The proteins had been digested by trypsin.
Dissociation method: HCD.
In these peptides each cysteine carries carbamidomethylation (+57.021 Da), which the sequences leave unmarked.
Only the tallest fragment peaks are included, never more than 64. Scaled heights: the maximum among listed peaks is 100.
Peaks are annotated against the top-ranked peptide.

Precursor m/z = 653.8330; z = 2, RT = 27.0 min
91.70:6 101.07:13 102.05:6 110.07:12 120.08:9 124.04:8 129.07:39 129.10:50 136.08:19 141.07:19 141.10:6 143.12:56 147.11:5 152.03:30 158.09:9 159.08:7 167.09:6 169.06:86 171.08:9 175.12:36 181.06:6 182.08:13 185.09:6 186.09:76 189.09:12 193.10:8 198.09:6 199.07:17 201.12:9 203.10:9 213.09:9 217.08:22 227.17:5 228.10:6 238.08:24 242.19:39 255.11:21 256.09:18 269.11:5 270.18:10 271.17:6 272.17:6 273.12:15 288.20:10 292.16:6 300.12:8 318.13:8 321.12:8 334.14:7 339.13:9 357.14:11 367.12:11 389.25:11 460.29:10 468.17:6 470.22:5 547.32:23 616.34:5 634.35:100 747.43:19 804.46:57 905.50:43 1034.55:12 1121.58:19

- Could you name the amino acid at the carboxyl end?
  Arginine, written R.

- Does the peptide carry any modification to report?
  No, none.

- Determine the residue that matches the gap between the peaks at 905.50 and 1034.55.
  The two peaks differ by 129.05; this matches glutamate (E), residue mass 129.04.

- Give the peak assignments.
  175.12 is y1+; 288.20 is y2+; 389.25 is y3+; 460.29 is y4+; 547.32 is y5+; 634.35 is y6+; 747.43 is y7+; 804.46 is y8+; 905.50 is y9+; 1034.55 is y10+; 1121.58 is y11+; 186.09 is b2+; 273.12 is b3+; 271.17 is y2-NH3+; 616.34 is y6-H2O+; 169.06 is b2-NH3+; 255.11 is b3-H2O+; 256.09 is b3-NH3+; 158.09 is a2+; 141.07 is TG-H2O internal; 159.08 is TG internal; 189.09 is SE-CO internal; 199.07 is SE-H2O internal; 201.12 is IS internal; 217.08 is SE internal; 300.12 is SET-H2O internal; 318.13 is SET internal; 101.07 is imm Q; 102.05 is imm E

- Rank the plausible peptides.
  {"GQSETGISSATLR": "near certain"}

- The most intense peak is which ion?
  Ion y6+ is the peak at m/z 634.35: the last 6 residues (SSATLR), charge 1+.

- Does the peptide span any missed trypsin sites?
  Zero.